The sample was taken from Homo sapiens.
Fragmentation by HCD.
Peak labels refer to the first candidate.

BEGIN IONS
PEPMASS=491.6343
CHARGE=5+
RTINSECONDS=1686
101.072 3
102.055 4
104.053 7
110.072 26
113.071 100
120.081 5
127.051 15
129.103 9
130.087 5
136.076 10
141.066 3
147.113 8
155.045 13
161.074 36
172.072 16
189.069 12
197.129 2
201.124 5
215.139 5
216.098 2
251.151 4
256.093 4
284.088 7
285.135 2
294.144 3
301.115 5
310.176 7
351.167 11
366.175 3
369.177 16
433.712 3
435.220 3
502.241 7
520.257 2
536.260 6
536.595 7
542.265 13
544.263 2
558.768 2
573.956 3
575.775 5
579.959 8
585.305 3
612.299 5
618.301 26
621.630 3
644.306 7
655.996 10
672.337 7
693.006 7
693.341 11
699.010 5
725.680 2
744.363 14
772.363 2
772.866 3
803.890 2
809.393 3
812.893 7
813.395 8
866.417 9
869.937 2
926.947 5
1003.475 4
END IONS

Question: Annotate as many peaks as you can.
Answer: y1 = 147.113; y2 = 310.176; y4 = 585.305; y5 = 672.337; y6 = 809.393; y7 = 866.417; y7++ = 433.712; y8 = 1003.475; y8++ = 502.241; y9++ = 575.775; y10++ = 644.306; y12++ = 744.363; y13++ = 812.893; y13+++ = 542.265; y14+++ = 579.959; y15++ = 926.947; y15+++ = 618.301; y16+++ = 655.996; y17+++ = 699.010; b2 = 189.069; y1-H2O = 129.103; y1-NH3 = 130.087; y13-H2O++ = 803.890; a2 = 161.074; int. GN = 172.072; int. TV = 201.124; int. LH = 251.151; int. HF = 285.135; int. GNE = 301.115; int. DLH = 366.175; imm Q = 101.072; imm E = 102.055; imm M = 104.053; imm H = 110.072; imm F = 120.081; imm Y = 136.076; y13++ M+1 = 813.395

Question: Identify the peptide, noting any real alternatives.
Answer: GMGNEIDLHTVHFHGHSFQYK
Match probability: 99%

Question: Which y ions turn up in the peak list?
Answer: y1, y2, y4, y5, y6, y7, y8, y9, y10, y12, y13, y14, y15, y16 and y17.

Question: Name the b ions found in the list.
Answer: b2.

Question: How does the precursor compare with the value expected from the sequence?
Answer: m/z (calc) = 491.6340; error = +0.7 ppm.

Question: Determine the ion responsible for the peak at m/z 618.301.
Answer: Peak m/z 618.301 -> y15+++: the last 15 residues (DLHTVHFHGHSFQYK), charge 3+.